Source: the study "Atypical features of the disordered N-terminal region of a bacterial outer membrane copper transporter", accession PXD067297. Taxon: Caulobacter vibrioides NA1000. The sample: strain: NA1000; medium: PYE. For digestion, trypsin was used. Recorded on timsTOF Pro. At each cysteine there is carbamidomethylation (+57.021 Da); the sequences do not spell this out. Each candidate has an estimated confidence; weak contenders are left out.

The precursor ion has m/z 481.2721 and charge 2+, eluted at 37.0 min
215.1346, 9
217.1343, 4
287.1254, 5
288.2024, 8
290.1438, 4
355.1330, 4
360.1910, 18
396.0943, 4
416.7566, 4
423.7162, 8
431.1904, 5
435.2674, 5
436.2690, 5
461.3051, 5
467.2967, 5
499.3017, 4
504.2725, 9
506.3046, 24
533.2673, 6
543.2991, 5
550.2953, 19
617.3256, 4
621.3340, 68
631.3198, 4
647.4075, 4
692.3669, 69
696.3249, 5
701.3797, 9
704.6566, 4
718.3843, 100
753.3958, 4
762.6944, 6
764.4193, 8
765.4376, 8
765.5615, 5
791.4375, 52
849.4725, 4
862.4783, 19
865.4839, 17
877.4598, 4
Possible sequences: {"VAVAAFLDR": "firm"}
Chemical formula: C44H72N12O12
Calculated monoisotopic mass: 960.5393 Da
Share of listed intensity explained: 43%
Backbone bonds with an ion: 6 of 8
From protein: 1-deoxy-D-xylulose 5-phosphate reductoisomerase (dxr, B8GWR7)
Taxon: Caulobacter vibrioides
Neutral mass: 960.530 Da
Peptide ends: one end was not made by the enzyme
Marked peaks:
y(2): 290.1438
y(4): 550.2953
y(5): 621.3340
y(6): 692.3669
y(7): 791.4375
y(8): 862.4783
y(4)-NH3: 533.2673